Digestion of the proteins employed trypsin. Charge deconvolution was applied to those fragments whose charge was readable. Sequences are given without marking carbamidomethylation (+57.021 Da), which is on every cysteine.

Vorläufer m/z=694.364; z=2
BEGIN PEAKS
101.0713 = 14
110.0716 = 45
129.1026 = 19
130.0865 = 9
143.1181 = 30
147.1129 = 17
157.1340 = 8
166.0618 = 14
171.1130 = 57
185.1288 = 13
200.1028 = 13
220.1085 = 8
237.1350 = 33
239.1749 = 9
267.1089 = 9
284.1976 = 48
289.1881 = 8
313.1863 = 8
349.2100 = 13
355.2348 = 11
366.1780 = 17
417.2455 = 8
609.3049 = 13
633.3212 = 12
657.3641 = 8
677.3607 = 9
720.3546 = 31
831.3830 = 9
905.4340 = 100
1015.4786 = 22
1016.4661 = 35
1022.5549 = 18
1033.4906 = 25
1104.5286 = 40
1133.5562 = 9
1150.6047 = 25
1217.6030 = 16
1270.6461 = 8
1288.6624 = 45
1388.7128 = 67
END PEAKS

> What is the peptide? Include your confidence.
AVLAQGQSSEQAAK - 99%

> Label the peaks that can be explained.
ion	m/z
imm. Q	101.0713
y1-H2O	129.1026
y1-NH3	130.0865
a2	143.1181
y1	147.1129
int LA-CO	157.1340
b2	171.1130
int LA	185.1288
int AQ	200.1028
b3	284.1976
y3	289.1881
int LAQ	313.1863
b4	355.2348
y4	417.2455
y12(2+)	609.3049
y6	633.3212
y7	720.3546
y8-NH3	831.3830
y9	905.4340
y10-H2O	1015.4786
y10-NH3	1016.4661
y10	1033.4906
y11	1104.5286
y12	1217.6030

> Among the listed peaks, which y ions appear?
y1, y3, y4, y6, y7, y9, y10, y11 and y12.